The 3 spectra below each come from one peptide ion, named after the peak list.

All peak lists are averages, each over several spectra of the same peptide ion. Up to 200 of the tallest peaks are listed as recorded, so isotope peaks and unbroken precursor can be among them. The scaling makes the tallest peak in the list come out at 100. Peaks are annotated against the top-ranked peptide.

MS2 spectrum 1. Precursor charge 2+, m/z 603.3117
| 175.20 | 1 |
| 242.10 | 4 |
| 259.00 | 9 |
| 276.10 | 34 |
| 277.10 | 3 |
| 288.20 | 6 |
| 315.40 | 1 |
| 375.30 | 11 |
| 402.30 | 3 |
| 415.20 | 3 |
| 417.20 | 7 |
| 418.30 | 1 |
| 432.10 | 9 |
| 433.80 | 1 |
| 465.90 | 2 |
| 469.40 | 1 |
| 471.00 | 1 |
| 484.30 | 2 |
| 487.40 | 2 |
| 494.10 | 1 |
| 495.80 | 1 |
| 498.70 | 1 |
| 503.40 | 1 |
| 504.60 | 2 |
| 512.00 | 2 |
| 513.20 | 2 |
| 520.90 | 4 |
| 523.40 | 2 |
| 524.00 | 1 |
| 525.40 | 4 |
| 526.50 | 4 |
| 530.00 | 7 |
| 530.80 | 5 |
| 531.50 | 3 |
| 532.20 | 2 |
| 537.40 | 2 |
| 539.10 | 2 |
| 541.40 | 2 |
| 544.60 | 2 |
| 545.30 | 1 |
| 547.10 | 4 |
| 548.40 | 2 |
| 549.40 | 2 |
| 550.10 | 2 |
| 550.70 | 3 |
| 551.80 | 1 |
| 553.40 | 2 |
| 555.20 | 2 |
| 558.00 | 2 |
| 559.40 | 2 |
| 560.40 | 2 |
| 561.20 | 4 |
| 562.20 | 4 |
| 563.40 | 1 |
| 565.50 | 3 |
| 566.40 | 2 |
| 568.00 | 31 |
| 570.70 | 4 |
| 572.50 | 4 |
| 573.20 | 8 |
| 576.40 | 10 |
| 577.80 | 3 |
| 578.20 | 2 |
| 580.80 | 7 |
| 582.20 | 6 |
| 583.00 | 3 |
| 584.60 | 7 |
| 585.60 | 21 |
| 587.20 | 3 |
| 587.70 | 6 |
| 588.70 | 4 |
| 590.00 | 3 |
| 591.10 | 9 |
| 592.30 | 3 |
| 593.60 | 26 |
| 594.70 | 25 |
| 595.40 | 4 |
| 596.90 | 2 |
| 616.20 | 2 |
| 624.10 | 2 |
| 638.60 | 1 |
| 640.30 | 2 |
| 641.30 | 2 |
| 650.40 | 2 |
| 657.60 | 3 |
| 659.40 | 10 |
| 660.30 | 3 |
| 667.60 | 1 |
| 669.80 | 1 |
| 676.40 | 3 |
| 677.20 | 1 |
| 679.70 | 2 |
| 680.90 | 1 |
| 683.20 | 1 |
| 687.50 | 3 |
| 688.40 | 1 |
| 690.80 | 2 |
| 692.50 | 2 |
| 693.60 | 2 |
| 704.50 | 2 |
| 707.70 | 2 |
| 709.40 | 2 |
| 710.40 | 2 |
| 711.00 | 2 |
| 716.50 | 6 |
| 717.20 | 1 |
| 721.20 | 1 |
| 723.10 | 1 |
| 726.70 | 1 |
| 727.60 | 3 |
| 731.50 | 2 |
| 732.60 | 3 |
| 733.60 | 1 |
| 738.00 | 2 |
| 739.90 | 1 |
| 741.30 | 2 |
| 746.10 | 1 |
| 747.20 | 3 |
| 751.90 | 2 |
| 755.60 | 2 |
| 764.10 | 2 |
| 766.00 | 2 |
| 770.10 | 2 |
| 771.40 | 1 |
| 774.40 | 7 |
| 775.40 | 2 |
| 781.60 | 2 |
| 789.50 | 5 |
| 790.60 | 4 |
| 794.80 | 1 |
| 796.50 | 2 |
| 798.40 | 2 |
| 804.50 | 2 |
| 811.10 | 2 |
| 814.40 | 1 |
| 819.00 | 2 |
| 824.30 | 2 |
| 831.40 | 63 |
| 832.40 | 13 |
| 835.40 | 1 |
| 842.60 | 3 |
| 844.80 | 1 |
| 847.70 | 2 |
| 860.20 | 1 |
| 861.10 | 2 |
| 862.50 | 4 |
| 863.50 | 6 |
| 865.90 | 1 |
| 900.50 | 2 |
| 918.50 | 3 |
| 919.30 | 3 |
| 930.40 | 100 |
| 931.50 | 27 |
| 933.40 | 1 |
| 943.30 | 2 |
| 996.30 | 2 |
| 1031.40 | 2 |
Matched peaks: 288.20 y2, 417.20 y3, 659.40 y5, 774.40 y6, 831.40 y7, 930.40 y8, 276.10 b2, 375.30 b3, 432.10 b4, 676.40 b6, 789.50 b7, 918.50 b8, 1031.40 b9, 259.00 b2-NH3, 415.20 b4-NH3, 418.30 y3 iso1, 660.30 y5 iso1, 775.40 y6 iso1, 832.40 y7 iso1, 931.50 y8 iso1
Proposed sequence: FQVGDELELR, 99%
PTMs: none
Matched intensity: 42%
Bonds covered: 8 of 9
Source protein: rRNA processing protein rcl1 (rcl1, Q09870)
Location: 143-152

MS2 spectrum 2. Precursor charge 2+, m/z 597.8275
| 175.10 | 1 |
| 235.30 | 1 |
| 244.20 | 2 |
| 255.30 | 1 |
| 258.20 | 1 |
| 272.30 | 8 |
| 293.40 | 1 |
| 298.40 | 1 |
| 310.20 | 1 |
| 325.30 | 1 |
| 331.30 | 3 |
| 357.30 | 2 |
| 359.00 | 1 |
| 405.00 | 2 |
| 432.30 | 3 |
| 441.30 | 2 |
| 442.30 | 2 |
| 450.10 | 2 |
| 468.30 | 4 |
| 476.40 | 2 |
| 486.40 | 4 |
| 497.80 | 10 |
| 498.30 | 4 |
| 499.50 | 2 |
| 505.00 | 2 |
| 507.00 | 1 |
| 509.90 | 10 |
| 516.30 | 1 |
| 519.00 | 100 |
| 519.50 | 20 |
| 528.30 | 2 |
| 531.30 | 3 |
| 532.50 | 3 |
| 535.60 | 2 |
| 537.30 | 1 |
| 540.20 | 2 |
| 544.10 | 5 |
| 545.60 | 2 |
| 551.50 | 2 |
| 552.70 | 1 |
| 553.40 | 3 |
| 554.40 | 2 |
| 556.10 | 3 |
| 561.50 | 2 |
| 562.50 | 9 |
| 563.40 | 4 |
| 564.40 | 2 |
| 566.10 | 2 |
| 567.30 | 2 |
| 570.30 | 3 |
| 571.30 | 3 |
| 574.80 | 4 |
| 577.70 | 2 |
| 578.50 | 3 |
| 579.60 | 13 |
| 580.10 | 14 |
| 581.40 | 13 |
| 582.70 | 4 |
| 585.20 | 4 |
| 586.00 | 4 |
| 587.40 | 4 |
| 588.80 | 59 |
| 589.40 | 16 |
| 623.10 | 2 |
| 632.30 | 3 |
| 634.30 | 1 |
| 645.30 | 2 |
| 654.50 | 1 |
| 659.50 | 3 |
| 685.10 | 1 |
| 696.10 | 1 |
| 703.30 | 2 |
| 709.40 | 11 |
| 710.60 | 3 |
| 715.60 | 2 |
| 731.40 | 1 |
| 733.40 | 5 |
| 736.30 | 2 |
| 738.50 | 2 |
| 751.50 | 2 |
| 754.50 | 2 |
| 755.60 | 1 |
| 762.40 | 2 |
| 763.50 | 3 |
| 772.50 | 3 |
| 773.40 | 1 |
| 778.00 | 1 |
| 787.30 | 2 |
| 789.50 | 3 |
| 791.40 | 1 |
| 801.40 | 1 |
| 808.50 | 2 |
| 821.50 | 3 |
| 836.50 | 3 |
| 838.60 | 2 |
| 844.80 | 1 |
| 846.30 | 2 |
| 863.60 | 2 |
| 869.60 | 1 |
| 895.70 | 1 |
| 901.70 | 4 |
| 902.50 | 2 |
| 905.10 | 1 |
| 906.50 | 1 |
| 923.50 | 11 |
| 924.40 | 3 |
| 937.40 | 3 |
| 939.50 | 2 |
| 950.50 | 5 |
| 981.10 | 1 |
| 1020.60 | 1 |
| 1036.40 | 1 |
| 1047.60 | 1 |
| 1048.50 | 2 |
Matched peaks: 272.30 y2, 709.40 y7, 838.60 y8, 519.00 y10^2+, 562.50 y11^2+, 486.40 b5, 923.50 b10, 821.50 y8-NH3, 509.90 y10-H2O^2+, 468.30 b5-H2O, 581.40 b6-H2O, 588.80 precursor-H2O^2+, 710.60 y7 iso1, 924.40 b10 iso1
Proposed sequence: ASPTELPGGIPR, 99%
PTMs: none
Matched intensity: 47%
Bonds covered: 5 of 11
Source protein: ATPase histone chaperone abo1 (abo1, O14114)
Location: 750-761

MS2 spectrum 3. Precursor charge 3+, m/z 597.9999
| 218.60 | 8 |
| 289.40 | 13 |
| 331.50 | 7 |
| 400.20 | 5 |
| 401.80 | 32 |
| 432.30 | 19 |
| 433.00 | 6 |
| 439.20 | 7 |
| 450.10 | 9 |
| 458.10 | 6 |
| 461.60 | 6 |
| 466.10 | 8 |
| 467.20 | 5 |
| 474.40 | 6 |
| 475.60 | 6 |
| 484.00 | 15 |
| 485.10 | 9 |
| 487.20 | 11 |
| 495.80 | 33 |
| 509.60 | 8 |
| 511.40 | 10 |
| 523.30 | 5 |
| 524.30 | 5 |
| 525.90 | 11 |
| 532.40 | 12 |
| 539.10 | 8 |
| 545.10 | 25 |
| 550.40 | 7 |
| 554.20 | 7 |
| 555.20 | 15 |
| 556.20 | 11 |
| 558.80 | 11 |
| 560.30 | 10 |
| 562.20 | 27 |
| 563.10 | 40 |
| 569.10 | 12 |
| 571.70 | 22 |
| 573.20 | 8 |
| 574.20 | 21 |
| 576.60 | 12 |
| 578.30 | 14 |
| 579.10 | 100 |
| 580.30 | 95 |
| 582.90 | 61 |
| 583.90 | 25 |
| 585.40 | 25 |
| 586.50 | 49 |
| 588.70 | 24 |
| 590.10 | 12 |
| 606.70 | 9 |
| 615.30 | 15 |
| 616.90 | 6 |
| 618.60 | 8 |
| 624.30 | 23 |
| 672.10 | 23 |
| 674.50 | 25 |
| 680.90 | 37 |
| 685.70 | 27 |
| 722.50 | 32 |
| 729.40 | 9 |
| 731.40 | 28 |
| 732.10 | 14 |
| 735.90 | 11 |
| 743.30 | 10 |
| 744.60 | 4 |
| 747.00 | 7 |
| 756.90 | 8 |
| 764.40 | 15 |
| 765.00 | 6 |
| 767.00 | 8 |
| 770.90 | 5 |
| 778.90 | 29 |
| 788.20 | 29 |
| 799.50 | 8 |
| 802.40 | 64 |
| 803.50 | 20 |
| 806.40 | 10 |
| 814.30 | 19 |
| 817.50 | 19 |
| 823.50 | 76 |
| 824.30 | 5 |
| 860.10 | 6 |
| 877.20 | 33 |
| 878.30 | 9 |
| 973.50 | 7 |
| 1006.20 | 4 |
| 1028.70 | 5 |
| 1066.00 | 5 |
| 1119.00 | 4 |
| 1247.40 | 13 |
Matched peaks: 432.30 y4, 674.50 y6, 802.40 y7, 401.80 y7^2+, 458.10 y8^2+, 571.70 y10^2+, 735.90 y13^2+, 817.50 y14^2+, 450.10 b4, 563.10 b5, 764.40 b7, 877.20 b8, 439.20 b8^2+, 495.80 b9^2+, 1247.40 b11, 624.30 b11^2+, 680.90 b12^2+, 731.40 b13^2+, 788.20 b14^2+, 823.50 b15^2+, 433.00 b4-NH3, 722.50 b13-H2O^2+, 778.90 b14-H2O^2+, 814.30 b15-H2O^2+, 545.10 y5 or b5-H2O, 615.30 y11^2+ or b11-H2O^2+, 803.50 y7 iso1, 878.30 b8 iso1
Proposed sequence: GTYQLSNLLQELTLAK, 99%
PTMs: none
Matched intensity: 44%
Bonds covered: 14 of 15
Source protein: Cytosolic neutral trehalase (ntp1, O42893)
Location: 131-146

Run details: Organism of origin: Schizosaccharomyces pombe. How were the ions fragmented? By CID. The fragment scans are low resolution (about ±0.5 m/z).